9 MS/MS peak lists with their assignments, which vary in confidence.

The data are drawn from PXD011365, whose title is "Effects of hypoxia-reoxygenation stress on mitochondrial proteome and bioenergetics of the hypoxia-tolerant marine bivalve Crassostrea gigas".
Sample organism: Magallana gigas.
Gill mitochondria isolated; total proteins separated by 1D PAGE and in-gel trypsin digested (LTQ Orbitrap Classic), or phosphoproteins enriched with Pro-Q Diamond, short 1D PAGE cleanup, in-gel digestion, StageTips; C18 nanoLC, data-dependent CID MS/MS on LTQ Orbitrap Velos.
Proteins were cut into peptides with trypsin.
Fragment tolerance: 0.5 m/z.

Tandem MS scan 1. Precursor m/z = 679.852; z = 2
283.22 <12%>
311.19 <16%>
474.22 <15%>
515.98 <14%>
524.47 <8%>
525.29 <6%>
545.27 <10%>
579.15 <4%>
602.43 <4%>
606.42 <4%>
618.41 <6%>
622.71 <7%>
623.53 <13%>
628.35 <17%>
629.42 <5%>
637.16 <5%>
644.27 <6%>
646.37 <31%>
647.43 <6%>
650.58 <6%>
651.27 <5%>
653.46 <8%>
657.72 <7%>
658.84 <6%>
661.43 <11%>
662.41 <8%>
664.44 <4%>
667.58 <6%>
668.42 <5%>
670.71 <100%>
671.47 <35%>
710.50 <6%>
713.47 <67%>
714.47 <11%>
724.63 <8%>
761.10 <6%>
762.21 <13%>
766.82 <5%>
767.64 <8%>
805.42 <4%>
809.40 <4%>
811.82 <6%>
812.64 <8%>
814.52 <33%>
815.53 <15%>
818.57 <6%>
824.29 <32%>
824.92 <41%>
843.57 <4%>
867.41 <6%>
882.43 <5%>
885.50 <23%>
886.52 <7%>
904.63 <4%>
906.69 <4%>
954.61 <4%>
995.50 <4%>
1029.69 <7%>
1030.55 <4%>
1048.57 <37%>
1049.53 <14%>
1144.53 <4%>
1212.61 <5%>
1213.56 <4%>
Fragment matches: [(670.71, "precursor-H2O^2"), (713.47, "y6"), (1048.57, "y9"), (814.52, "y7"), (646.37, "b5"), (885.50, "y8"), (628.35, "b5-H2O"), (311.19, "b2"), (815.53, "y7 M+1"), (474.22, "b3"), (515.98, "y9-H2O^2"), (1049.53, "y9 M+1"), (283.22, "a2"), (714.47, "y6 M+1"), (545.27, "b4"), (886.52, "y8 M+1"), (647.43, "b5 M+1"), (629.42, "b5-H2O M+1"), (1212.61, "b10"), (1213.56, "b10 M+1"), (606.42, "y10^2")]
Best candidate: FYYATPDIIQK, 99%
Mods: none
Formula: C66H95N13O18
Theoretical neutral mass: 1357.6918 Da
Precursor neutral mass: 1357.689 Da

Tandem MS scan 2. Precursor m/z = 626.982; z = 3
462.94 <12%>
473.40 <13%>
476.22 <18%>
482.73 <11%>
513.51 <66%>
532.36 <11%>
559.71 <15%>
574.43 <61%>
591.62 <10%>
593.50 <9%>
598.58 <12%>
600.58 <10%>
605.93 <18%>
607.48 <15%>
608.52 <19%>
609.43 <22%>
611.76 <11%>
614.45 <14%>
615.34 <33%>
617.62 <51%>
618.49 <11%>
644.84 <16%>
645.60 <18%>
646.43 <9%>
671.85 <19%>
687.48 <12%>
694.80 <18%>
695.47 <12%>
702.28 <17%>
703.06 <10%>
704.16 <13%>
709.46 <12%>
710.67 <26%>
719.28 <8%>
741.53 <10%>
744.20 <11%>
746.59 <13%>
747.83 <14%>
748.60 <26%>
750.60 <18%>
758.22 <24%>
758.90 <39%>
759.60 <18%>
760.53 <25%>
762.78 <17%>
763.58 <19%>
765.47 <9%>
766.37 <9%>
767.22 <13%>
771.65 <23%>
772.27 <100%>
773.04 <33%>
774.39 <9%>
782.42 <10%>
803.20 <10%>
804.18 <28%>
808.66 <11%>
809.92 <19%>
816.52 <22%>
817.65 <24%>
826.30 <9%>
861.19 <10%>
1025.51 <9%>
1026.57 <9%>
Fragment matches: [(760.53, "b14^2"), (816.52, "y7"), (809.92, "b15^2"), (750.60, "y14^2"), (473.40, "y4"), (687.48, "y6"), (482.73, "b9^2"), (532.36, "b10^2")]
Best candidate: TDYPAAC[Carbamidomethyl]NAVETILVNK, 90%
Mods: carbamidomethylation on C7
Formula: C81H131N21O28S
Theoretical neutral mass: 1877.9193 Da
Precursor neutral mass: 1877.924 Da

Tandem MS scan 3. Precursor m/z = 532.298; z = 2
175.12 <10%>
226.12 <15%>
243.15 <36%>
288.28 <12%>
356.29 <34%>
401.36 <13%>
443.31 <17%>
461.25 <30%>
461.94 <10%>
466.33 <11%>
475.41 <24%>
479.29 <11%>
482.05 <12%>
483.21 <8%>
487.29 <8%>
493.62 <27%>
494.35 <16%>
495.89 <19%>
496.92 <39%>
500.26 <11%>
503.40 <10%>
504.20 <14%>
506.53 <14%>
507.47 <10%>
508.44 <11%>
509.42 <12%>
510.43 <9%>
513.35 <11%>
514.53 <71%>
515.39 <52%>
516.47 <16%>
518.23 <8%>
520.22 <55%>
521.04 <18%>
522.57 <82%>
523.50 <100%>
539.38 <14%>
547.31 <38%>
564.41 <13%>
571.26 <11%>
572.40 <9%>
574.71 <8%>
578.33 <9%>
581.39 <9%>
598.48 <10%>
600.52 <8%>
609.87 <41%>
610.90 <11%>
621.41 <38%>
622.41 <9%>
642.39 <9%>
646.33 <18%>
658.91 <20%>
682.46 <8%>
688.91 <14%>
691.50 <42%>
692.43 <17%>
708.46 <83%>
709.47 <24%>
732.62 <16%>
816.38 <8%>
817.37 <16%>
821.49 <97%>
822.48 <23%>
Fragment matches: [(523.50, "precursor-H2O^2"), (821.49, "y7"), (708.46, "y6"), (621.41, "y5"), (243.15, "b2"), (356.29, "b3"), (475.41, "y8^2"), (709.47, "y6 M+1"), (822.48, "y7 M+1"), (646.33, "b6-NH3"), (443.31, "b4"), (226.12, "b2-NH3"), (401.36, "y3"), (564.41, "y4"), (288.28, "y2"), (500.26, "b5"), (175.12, "y1"), (622.41, "y5 M+1")]
Best candidate: NQLSGYLLR, 99%
Mods: none
Formula: C47H78N14O14
Theoretical neutral mass: 1062.5822 Da
Precursor neutral mass: 1062.581 Da

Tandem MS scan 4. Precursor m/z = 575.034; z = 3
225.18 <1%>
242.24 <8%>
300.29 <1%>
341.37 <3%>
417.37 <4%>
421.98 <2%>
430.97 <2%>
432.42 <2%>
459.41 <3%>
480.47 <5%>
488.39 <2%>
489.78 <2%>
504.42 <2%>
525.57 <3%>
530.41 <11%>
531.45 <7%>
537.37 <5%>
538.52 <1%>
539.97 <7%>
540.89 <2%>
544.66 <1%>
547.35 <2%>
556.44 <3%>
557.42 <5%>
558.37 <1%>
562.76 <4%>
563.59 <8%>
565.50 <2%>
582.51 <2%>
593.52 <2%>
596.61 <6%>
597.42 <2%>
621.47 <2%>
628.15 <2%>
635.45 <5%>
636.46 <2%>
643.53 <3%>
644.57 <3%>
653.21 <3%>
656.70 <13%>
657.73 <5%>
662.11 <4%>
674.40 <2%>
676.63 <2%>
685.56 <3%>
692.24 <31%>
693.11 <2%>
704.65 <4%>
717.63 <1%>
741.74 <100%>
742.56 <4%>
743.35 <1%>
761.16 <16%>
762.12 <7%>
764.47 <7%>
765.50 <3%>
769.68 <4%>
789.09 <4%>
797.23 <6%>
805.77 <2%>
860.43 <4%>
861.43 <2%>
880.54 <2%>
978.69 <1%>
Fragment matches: [(741.74, "y14^2"), (692.24, "y13^2"), (656.70, "y12^2"), (242.24, "b2"), (789.09, "b15^2"), (341.37, "b3"), (628.15, "y11^2"), (805.77, "y15^2")]
Best candidate: LQVAGLYPVAILIKPK, 99%
Mods: none
Formula: C84H143N19O19
Theoretical neutral mass: 1722.0808 Da
Precursor neutral mass: 1722.080 Da

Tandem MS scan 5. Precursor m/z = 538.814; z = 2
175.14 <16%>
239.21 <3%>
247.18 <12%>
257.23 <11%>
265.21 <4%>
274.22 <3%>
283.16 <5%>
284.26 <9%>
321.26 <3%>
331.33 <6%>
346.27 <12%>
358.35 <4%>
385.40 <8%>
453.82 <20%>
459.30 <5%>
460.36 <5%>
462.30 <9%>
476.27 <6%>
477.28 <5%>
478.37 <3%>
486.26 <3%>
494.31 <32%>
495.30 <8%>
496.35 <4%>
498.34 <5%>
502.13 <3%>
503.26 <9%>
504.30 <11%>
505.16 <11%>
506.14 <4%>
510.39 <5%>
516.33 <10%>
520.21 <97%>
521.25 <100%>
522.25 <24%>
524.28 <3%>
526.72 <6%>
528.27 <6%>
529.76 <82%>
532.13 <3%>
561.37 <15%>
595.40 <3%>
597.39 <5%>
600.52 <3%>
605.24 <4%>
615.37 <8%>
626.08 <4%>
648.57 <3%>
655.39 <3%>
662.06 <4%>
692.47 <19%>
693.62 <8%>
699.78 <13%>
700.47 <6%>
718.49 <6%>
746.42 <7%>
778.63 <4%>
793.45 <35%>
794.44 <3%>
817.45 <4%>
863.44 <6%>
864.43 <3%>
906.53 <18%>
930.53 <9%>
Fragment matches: [(529.76, "precursor-H2O^2"), (793.45, "y7"), (453.82, "y8^2"), (692.47, "y6"), (906.53, "y8"), (561.37, "y5"), (516.33, "b5"), (930.53, "b9"), (462.30, "y4"), (284.26, "b3"), (615.37, "b6"), (693.62, "y6 M+1"), (385.40, "b4"), (746.42, "b7"), (331.33, "y3"), (510.39, "y9^2"), (498.34, "b5-H2O"), (597.39, "b6-H2O"), (817.45, "b8"), (794.44, "y7 M+1")]
Best candidate: GLLTMVMALK, 99%
Mods: none
Formula: C48H89N11O12S2
Theoretical neutral mass: 1075.6134 Da
Precursor neutral mass: 1075.613 Da

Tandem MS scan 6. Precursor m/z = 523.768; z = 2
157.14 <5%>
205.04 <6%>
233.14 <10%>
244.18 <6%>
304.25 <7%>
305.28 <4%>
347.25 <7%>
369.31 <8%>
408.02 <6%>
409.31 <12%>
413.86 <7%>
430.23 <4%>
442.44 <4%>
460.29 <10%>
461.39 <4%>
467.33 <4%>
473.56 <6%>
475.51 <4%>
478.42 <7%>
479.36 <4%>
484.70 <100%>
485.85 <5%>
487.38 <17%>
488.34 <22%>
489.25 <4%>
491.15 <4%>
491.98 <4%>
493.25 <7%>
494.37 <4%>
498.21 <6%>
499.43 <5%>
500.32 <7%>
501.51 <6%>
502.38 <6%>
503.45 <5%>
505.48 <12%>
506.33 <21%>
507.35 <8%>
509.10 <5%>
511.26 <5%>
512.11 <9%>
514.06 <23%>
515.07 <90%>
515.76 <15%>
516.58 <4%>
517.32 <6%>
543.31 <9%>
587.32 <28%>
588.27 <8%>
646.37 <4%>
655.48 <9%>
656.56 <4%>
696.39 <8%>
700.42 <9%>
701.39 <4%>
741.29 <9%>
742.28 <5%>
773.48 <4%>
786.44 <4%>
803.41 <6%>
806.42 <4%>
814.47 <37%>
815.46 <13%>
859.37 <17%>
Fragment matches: [(515.07, "precursor-H2O^2"), (814.47, "y7"), (587.32, "y5"), (815.46, "y7 M+1"), (233.14, "b2"), (460.29, "b4"), (700.42, "y6"), (588.27, "y5 M+1"), (500.32, "y4"), (347.25, "b3"), (244.18, "y2"), (803.41, "b7"), (205.04, "a2"), (701.39, "y6 M+1"), (786.44, "b7-NH3"), (461.39, "b4 M+1")]
Best candidate: TMNLSQQPK, 99%
Mods: none
Formula: C43H75N13O15S
Theoretical neutral mass: 1045.5226 Da
Precursor neutral mass: 1045.521 Da

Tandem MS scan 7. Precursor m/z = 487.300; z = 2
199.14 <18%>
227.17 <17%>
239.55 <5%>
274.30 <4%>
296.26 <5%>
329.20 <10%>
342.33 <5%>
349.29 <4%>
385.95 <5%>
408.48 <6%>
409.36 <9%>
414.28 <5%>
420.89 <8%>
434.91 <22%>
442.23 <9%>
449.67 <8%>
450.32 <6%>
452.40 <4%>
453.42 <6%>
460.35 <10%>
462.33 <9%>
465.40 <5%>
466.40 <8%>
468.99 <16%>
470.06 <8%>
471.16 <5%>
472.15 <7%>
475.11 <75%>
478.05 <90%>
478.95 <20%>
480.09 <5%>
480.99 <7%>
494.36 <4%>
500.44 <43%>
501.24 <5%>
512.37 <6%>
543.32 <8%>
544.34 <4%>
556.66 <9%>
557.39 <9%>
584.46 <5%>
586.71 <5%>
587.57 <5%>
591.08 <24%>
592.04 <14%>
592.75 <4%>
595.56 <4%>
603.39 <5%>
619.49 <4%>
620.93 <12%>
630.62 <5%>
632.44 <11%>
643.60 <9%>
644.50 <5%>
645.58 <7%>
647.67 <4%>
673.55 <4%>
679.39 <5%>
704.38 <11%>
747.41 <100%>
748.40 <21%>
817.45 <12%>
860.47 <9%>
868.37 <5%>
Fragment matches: [(747.41, "y7"), (478.05, "precursor-H2O^2"), (748.40, "y7 M+1"), (199.14, "a2"), (227.17, "b2"), (632.44, "y6"), (462.33, "y4"), (860.47, "y8"), (557.39, "y5-H2O"), (512.37, "b5"), (342.33, "b3"), (349.29, "y3"), (494.36, "b5-H2O")]
Best candidate: ILDGIITTK, 98%
Mods: none
Formula: C44H80N10O14
Theoretical neutral mass: 972.5855 Da
Precursor neutral mass: 972.585 Da

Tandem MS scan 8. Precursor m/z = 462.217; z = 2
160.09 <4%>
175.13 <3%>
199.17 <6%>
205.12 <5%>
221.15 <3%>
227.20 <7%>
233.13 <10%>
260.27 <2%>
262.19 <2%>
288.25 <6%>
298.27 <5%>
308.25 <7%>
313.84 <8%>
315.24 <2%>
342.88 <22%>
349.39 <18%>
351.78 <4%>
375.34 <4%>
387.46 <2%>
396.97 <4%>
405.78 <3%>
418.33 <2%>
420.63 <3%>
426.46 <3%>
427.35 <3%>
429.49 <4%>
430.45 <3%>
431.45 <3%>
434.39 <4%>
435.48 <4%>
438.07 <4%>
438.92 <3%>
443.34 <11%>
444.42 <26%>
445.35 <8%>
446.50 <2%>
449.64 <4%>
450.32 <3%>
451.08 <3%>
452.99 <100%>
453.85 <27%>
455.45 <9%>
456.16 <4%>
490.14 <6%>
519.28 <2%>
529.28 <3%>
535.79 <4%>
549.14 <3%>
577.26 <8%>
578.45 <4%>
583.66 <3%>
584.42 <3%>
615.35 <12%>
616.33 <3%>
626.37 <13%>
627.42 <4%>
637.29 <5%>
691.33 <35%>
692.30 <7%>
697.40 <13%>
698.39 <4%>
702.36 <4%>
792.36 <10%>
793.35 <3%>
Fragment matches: [(452.99, "precursor-H2O^2"), (691.33, "y6"), (792.36, "y7"), (233.13, "b2"), (577.26, "y5"), (692.30, "y6 M+1"), (490.14, "y4"), (205.12, "a2"), (375.34, "y3"), (549.14, "b5"), (175.13, "y1"), (793.35, "y7 M+1"), (262.19, "y2")]
Best candidate: MTNSDLSR, 99%
Mods: none
Formula: C35H62N12O15S
Theoretical neutral mass: 922.4178 Da
Precursor neutral mass: 922.419 Da

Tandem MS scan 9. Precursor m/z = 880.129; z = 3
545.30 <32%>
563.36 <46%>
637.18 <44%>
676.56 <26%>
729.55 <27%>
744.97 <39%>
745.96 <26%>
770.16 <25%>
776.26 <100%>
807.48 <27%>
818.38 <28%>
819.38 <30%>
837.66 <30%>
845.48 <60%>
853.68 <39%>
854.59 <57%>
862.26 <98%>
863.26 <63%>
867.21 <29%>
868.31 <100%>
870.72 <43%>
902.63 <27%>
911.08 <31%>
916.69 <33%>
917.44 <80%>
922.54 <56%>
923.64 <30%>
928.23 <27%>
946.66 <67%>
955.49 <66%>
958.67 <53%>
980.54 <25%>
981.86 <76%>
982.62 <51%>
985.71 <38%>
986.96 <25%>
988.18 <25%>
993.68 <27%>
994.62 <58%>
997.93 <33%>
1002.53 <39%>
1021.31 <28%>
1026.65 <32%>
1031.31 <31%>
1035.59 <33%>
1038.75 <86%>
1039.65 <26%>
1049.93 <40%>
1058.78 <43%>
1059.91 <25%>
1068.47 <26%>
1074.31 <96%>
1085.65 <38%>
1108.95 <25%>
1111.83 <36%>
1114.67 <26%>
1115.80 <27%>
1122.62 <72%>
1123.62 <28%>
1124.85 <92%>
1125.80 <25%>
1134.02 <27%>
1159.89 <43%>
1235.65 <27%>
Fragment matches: [(1074.31, "b22^2"), (1124.85, "b23^2"), (1038.75, "b21^2"), (946.66, "b19^2"), (854.59, "b17^2"), (563.36, "y5"), (911.08, "b18^2"), (818.38, "y8"), (676.56, "y6")]
Best candidate: MYPLSIGSNVGTTTTAILAALATDTR, 60%
Precursor neutral mass: 2637.365 Da